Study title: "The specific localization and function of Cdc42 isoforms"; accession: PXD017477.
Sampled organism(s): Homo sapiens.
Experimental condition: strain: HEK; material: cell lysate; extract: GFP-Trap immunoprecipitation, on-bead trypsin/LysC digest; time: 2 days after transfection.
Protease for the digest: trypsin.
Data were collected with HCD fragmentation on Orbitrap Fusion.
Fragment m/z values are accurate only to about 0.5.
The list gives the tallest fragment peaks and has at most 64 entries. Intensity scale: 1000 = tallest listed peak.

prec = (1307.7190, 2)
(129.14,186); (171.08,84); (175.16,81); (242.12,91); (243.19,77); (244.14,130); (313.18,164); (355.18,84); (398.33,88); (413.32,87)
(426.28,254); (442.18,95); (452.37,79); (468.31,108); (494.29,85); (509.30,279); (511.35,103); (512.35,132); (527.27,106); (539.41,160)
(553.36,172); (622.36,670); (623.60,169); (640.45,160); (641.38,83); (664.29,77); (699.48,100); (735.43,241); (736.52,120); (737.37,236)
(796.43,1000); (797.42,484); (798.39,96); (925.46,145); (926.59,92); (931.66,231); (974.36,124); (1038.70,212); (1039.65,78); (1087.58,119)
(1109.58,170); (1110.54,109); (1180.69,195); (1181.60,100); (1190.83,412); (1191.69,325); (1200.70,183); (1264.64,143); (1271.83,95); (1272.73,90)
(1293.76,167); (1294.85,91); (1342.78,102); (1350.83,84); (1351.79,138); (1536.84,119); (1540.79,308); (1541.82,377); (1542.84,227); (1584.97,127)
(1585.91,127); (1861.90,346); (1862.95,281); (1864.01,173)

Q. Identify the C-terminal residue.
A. R (arginine).

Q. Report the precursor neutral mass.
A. Applying (m/z − 1.00728) × 2 yields 2613.423 Da.

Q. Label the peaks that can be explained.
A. y1 at 175.16 | y6 at 737.37 | y11 at 1264.64 | y12 at 1351.79 | y14 at 1536.84 | y17 at 1861.90 | y17 2+ at 931.66 | y19 2+ at 1038.70 | b2 at 171.08 | b3 at 242.12 | b4 at 313.18 | b5 at 426.28 | b6 at 539.41 | b7 at 640.45 | b14 at 1350.83 | b7-H2O at 622.36 | b8-H2O at 735.43 | a6 at 511.35 | a5 or y3-H2O at 398.33 | b7 iso1 at 641.38 | b8-H2O iso1 at 736.52 | y17 iso1 at 1862.95

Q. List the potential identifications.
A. AVAALLTIPEVGKSPIMADFSSQIR [almost certain, 99%]

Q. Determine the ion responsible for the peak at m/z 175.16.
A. m/z 175.16: y1, the last residue (R), charge 1+.

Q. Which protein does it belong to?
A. Cullin-associated NEDD8-dissociated protein 2 (CAND2, O75155), residues 1184 to 1208.

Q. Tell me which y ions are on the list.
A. y1, y6, y11, y12, y14, y17 and y19.

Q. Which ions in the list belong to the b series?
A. b2, b3, b4, b5, b6, b7 and b14.